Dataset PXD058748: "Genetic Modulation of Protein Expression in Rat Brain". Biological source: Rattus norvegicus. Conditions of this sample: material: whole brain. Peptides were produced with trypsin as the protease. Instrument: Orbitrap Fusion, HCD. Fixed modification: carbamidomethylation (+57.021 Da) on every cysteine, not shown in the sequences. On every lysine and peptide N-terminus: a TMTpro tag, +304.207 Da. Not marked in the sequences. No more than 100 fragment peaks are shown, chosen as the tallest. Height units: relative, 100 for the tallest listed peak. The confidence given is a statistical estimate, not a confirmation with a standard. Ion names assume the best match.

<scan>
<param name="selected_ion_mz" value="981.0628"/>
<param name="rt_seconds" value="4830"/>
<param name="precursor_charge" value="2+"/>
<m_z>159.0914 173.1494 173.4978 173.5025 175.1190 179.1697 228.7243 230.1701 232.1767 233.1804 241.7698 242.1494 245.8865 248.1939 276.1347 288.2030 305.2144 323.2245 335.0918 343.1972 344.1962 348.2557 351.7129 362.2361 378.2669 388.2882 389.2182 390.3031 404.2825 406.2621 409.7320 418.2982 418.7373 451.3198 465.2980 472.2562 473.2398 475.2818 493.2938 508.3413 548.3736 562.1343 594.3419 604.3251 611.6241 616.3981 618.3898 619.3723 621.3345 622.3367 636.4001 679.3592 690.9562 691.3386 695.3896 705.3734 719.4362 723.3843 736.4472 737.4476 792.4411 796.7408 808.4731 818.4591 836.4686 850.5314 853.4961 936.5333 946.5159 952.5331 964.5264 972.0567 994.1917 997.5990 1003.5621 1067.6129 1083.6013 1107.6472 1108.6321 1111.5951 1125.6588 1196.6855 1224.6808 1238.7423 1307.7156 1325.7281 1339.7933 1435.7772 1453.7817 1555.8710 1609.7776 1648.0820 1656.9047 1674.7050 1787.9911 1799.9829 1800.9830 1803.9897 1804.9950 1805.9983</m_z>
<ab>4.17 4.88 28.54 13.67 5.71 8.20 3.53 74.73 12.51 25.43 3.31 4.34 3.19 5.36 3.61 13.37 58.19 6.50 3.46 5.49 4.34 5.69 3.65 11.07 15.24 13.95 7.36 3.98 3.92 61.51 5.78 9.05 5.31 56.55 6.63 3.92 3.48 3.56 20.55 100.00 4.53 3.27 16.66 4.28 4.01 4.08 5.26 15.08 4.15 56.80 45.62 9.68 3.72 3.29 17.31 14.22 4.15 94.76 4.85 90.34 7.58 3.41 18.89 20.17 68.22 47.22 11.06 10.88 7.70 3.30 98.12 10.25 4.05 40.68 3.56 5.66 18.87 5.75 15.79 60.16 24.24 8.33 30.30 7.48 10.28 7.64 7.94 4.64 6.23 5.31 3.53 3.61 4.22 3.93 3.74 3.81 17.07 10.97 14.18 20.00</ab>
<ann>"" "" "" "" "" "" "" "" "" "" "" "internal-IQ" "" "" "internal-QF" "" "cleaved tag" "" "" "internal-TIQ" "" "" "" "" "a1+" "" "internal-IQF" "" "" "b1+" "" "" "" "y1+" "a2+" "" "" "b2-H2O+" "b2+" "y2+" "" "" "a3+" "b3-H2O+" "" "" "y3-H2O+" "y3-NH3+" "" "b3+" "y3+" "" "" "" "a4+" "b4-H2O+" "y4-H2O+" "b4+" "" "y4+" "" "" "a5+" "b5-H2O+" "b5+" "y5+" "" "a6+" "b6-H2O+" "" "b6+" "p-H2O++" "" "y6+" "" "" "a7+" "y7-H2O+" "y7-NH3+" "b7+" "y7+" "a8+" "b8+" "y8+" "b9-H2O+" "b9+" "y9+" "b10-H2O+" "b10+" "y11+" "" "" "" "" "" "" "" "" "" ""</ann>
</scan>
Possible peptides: {"TSETIQFLTQGK": 0.99}
Modifications: only the fixed ones
Elemental formula: C75[13C]14H147N17[15N]4O27
Mass error: -0.8 ppm
Explained intensity: 73%
Bonds covered: 11 of 11
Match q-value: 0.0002
Order not fixed by the main ion series: none